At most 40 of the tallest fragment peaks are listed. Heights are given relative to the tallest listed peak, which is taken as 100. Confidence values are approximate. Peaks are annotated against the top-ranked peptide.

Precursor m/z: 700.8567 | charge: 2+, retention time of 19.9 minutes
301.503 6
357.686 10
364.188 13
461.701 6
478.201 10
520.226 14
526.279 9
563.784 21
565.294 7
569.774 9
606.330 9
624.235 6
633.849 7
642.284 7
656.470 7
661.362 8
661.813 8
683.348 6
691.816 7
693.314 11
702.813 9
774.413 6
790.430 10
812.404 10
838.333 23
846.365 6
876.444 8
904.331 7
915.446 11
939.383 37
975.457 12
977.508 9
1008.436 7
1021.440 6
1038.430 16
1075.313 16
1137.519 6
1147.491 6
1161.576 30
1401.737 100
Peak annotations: 661.362 = y6, 876.444 = y8, 977.508 = y9, 1161.576 = y11
Proposed sequence: [-17.0265]-QKPSTSQSQGLTR - good
Modified residues: cyclisation to pyroglutamate on the N-terminus; Formula: C57H97N19O22; Explained intensity: 11%; Precursor neutral mass: 1399.699 Da; Order taken from the database: Q1-K2, P3-S4, S6-Q7, S8-R13
Further peaks fit a co-eluting peptide: TYVVTGNM[+15.9949]GSNDK (2+, m/z 701.32): 364.188 = b3, 838.333 = y8, 939.383 = y9, 1137.519 = y11

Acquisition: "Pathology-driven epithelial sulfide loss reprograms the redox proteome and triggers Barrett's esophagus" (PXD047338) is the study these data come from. Source organism: Homo sapiens. Recorded for this sample: material: esophageal biopsy. Enzyme: trypsin. Instrument of acquisition: timsTOF Pro 2.